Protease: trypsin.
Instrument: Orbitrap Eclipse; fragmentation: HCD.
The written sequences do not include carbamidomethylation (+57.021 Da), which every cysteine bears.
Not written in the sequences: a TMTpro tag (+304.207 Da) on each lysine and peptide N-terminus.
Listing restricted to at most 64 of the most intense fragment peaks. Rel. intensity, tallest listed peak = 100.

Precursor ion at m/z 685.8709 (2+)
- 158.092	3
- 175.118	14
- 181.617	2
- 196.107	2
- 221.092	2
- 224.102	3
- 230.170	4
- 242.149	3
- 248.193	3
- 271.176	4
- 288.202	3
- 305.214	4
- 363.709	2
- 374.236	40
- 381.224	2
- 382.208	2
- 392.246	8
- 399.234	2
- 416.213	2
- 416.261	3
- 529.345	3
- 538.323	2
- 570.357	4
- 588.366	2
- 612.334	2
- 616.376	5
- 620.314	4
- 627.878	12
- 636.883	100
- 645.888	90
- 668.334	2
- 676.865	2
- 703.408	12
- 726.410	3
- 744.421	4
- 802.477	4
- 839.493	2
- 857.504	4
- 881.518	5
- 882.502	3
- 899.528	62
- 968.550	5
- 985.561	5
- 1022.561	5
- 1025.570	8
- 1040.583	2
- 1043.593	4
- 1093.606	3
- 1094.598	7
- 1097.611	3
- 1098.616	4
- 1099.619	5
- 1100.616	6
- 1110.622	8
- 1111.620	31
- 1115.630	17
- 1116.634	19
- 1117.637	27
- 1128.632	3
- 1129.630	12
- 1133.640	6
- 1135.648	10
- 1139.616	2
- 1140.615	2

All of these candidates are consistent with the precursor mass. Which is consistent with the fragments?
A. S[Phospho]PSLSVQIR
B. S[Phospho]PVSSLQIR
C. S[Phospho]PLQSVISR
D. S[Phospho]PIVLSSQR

Which one? B, S[Phospho]PVSSLQIR. Series b and y, matched ions: 5 for A, 9 for B, 3 for C and 3 for D.

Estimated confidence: almost certain, 99%
Explained peaks:
- y1-NH3, 158.092
- y1, 175.118
- y2-NH3, 271.176
- y2, 288.202
- cleaved tag, 305.214
- y3-NH3, 399.234
- int. SSLQ, 416.213
- y3, 416.261
- y4, 529.345
- b3-H3PO4, 570.357
- int. PVSSLQ, 612.334
- y5, 616.376
- precursor-H3PO4 2+, 636.883
- b3, 668.334
- precursor-H2O 2+, 676.865
- y6, 703.408
- b5-H3PO4, 744.421
- y7, 802.477
- b6-H3PO4, 857.504
- y8-H2O, 881.518
- y8-NH3, 882.502
- y8, 899.528
- b7-H3PO4, 985.561